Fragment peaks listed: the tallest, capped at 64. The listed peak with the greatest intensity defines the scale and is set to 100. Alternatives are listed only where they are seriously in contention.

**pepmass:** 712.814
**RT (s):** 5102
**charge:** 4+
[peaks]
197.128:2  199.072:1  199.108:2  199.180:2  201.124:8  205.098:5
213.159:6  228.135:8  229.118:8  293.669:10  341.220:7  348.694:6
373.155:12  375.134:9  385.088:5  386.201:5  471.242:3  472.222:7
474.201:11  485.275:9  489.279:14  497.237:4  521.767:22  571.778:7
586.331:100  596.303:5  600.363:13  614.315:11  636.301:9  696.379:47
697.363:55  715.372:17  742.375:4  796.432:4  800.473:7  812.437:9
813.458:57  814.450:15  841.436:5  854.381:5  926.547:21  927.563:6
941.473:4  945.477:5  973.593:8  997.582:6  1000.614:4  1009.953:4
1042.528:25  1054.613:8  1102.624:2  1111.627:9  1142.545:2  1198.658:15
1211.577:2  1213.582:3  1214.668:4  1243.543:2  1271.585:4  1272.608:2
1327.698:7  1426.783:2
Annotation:
mz,ion
521.767,y10^2
636.301,y13^2
854.381,y17^2
945.477,y9
1042.528,y10
1271.585,y13
Best match: [+42.0106]-SGFDDPGIFYSDSFGGDPGAEEGQARK [weak]

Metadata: The sample material stems from Mus musculus. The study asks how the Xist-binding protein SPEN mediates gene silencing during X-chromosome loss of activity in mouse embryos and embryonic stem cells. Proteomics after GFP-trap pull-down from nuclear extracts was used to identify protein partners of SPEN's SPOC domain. Sample conditions: material: nuclear extract; extract: GFP-trap immunoprecipitate. Protein cleavage by trypsin. Precursors were fragmented using HCD; instrument: Q Exactive HF-X.